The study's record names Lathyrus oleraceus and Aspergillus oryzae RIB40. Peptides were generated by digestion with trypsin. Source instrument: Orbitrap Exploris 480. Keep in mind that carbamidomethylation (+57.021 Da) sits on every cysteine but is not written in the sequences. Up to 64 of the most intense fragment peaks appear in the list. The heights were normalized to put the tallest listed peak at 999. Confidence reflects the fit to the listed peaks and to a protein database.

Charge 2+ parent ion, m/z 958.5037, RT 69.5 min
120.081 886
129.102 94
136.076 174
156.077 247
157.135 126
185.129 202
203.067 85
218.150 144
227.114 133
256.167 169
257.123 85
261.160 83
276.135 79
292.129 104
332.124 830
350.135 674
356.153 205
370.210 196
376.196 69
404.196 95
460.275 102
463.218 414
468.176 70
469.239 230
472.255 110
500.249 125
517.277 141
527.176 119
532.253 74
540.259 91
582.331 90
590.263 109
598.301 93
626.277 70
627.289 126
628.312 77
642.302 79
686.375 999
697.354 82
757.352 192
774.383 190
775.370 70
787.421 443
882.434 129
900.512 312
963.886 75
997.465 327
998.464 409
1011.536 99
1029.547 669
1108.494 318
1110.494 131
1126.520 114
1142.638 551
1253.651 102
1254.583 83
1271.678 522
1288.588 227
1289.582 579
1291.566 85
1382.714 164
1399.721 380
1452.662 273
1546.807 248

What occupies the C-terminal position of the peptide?
It is lysine (K).

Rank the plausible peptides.
1) IAANFQEIELTPEEIAK	0.99

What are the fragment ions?
120.081 Imm-F
129.102 y1-H2O
157.135 a2
185.129 b2
218.150 y2
256.167 b3
257.123 AAN internal
276.135 FQ internal
370.210 b4
404.196 AANF internal
460.275 y4
500.249 b5-NH3
517.277 b5
628.312 b6-NH3
686.375 y6
757.352 b7-NH3
774.383 b7
787.421 y7
900.512 y8
1011.536 y9-H2O
1029.547 y9
1142.638 y10
1253.651 y11-H2O
1271.678 y11
1382.714 y12-NH3
1399.721 y12
1546.807 y13